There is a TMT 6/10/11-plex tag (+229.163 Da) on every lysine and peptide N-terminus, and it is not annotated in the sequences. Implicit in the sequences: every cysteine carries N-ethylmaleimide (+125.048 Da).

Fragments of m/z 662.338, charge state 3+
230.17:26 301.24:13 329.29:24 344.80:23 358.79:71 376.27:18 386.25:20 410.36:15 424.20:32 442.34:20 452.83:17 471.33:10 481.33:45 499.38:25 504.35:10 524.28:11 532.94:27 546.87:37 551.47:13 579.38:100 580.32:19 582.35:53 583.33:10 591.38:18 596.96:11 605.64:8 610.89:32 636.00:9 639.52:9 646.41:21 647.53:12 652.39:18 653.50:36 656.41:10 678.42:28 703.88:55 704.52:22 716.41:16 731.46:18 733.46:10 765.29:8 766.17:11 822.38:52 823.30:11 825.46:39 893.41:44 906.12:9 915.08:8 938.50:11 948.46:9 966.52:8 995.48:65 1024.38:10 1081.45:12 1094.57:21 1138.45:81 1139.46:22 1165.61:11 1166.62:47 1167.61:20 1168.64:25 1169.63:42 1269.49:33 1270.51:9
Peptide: VLHHMGGMAGLQSMMR, near certain
Theoretical neutral mass: 1983.9830 Da
Explained intensity: 57%
Bonds covered: 13 of 15
Order not shown by the fragments: S13-M15
Peak annotations: 579.38: b_3+, 1138.45: y_11+, 358.79: b_4++, 703.88: y_13++, 582.35: b_9++, 822.38: y_7+, 481.33: b_7++, 893.41: y_8+, 546.87: b_8++, 1269.49: y_12+, 424.20: b_5++ or b_2-H2O+, 610.89: b_10++, 329.29: b_1+, 1139.46: y_11+ iso1, 442.34: b_2+, 580.32: b_3+ iso1, 652.39: y_5+, 731.46: b_12++, 452.83: b_6++, 716.41: b_4+, 301.24: a_1+, 551.47: a_3+, 1081.45: y_10+, 823.30: y_7+ iso1, 524.28: y_4+, 1024.38: y_9+, 656.41: p-H2O+++, 906.12: b_15++, 1270.51: y_12+ iso1, 765.29: y_6+

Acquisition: The analysed material came from Mus musculus. Protease for the digest: trypsin. Instrument = LTQ Orbitrap Velos; fragmentation = CID. Expect fragment mass errors of up to 0.5 m/z.